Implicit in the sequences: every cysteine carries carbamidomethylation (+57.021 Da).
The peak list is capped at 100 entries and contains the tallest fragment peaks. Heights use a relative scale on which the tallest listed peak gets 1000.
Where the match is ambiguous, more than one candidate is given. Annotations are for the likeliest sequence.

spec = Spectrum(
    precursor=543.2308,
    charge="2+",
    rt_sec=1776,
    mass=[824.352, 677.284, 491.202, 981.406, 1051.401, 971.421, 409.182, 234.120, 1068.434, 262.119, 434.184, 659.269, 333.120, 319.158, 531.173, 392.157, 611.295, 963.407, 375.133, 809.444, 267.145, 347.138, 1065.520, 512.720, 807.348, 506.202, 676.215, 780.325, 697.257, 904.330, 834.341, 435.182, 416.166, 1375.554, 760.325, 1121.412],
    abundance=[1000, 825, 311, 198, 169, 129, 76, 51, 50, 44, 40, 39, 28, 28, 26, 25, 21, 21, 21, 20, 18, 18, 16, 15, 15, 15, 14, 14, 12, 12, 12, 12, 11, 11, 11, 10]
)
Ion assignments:
319.158  y3 +GDK
434.184  y4 +D
491.202  y5 +G
677.284  y6 +W
824.352  y7 +F
971.421  y8 +F
262.119  b2 +NF
409.182  b3 +F
416.166  y4-H2O
659.269  y6-H2O
392.157  b3-NH3
234.120  a2
506.202  int(FWGD)
Sequence: NFFWGDGDK 99%
Formula: C51H64N12O15
Precursor error: -13.2 ppm
Explained intensity: 78%
Bond coverage: 6 of 8
Organism: Periconia digitata
Residues the ladder does not order: G7-K9

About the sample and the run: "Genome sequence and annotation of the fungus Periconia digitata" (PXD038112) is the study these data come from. The specimen is from Periconia digitata. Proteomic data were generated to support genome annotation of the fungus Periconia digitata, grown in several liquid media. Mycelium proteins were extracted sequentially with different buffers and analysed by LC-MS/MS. Conditions of this sample: strain: Y3 (CNCM I-4278); material: mycelium. The sample was digested using trypsin. Measurements were performed with timsTOF Pro as the instrument.